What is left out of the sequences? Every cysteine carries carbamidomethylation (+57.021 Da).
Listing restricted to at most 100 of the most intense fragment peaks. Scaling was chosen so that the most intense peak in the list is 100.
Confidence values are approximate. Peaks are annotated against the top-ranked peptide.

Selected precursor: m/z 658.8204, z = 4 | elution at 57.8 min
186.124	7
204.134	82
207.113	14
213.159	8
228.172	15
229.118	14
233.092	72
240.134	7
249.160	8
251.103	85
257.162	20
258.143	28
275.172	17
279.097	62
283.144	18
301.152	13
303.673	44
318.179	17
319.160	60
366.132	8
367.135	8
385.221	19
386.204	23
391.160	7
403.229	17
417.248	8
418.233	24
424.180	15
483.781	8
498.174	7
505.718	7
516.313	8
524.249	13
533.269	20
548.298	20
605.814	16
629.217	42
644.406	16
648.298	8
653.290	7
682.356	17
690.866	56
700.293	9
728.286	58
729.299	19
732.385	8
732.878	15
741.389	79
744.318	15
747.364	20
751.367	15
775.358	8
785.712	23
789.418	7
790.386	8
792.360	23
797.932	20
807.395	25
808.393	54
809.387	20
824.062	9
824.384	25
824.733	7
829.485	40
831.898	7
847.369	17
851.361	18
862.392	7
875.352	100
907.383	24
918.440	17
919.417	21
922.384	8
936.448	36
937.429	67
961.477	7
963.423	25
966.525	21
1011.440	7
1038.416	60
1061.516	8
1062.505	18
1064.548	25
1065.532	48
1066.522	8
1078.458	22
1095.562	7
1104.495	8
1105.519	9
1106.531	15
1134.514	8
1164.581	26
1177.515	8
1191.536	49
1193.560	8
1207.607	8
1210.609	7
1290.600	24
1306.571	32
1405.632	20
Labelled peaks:
y2-H2O: 257.162
y2-NH3: 258.143
y2: 275.172
internal NHD: 367.135
y3-H2O: 385.221
y3-NH3: 386.204
y3: 403.229
y8^2: 483.781
internal MNHD: 498.174
y4: 516.313
y9^2: 548.298
y10^2: 605.814
b5: 629.217
y5: 644.406
y12-NH3^2: 682.356
y12^2: 690.866
a6: 700.293
b6: 728.286
y13-H2O^2: 732.385
y13-NH3^2: 732.878
y13^2: 741.389
y14-NH3^2: 789.418
y14^2: 797.932
y7: 829.485
b7: 875.352
b16-NH3^2: 922.384
b8: 1038.416
b19-H2O^2: 1106.531
y10: 1210.609
b12-NH3: 1405.632
Candidate: MMNHDVFYLTGLDEHGQKIQQK (0.99)
Modified residues: none
Monoisotopic mass: 2631.2574 Da
Mass error: -1.9 ppm
Bond coverage: 14 of 21
Protein match: Methionine--tRNA ligase (metG, A0AAX1K2M5)
Protein positions: 40-61
Species: Streptococcus mutans
Observed mass: 2631.252 Da
Order not shown by the fragments: M1-D5, G11-L12, G16-Q17, Q21-K22

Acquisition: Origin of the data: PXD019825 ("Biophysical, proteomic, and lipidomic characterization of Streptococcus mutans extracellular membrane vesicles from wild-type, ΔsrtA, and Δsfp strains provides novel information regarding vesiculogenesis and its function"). Biological source: Streptococcus mutans serotype C. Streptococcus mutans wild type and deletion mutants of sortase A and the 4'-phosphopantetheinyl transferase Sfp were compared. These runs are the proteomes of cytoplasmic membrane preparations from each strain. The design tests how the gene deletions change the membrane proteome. Sample conditions: material: cytoplasmic membrane; medium: Terleckyj defined medium; genotype: wild type. The digest was prepared with trypsin. These spectra were measured on Q Exactive HF.